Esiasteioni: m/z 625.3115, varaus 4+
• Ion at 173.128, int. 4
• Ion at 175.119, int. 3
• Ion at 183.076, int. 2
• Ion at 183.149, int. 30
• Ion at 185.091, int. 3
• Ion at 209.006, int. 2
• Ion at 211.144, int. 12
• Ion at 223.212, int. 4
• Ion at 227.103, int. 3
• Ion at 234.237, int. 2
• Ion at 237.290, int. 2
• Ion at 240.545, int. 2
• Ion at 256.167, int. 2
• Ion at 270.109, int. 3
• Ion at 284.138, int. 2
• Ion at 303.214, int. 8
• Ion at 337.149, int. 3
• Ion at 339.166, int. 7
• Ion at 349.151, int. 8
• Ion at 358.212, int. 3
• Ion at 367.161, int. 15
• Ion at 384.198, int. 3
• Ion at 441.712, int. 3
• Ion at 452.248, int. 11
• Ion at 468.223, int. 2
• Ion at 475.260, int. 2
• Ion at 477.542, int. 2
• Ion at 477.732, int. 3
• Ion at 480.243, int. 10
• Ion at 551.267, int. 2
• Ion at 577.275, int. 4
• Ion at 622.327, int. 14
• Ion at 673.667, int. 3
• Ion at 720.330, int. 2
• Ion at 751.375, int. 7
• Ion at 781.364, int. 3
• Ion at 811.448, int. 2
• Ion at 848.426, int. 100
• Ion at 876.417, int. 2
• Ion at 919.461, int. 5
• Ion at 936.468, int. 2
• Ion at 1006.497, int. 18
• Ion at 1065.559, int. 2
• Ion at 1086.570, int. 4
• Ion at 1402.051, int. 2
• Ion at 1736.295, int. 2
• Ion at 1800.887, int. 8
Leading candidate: (-17.03)-QASPLFAPFRDAAHSAPEFGDRK
Chance of being right: 99%
Modifications: cyclisation to pyroglutamate on the N-terminus
Calculated monoisotopic mass: 2497.2139 Da
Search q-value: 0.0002
Measured neutral mass: 2497.217 Da
Stretches of unproven order: Q1-A2, P8-H14, G20-D21, R22-K23
Identified fragments:
* 183.076 = b(2)
* 183.149 = int. PL-CO
* 185.091 = int. SP
* 211.144 = int. PL
* 227.103 = int. PE
* 270.109 = b(3)
* 303.214 = y(2)
* 339.166 = a(4)
* 349.151 = b(4)-H2O
* 358.212 = int. PLF
* 367.161 = b(4)
* 452.248 = a(5)
* 475.260 = y(4)
* 480.243 = b(5)
* 622.327 = y(5)
* 673.667 = y(18)+++
* 751.375 = y(6)
* 848.426 = y(7)
* 919.461 = y(8)
* 936.468 = y(17)++
* 1006.497 = y(9)
* 1800.887 = y(16)

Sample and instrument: This sample is of Nitrososphaera viennensis EN76 origin. Conditions of this sample: strain: EN76; material: cells; treatment: copper limitation (TETA chelator); time: 13 days; extract: TRIzol protein extract. The proteins were cleaved with trypsin. Data were collected on Q Exactive Plus. Fragments with a clear isotope pattern were recalculated as singly charged ions.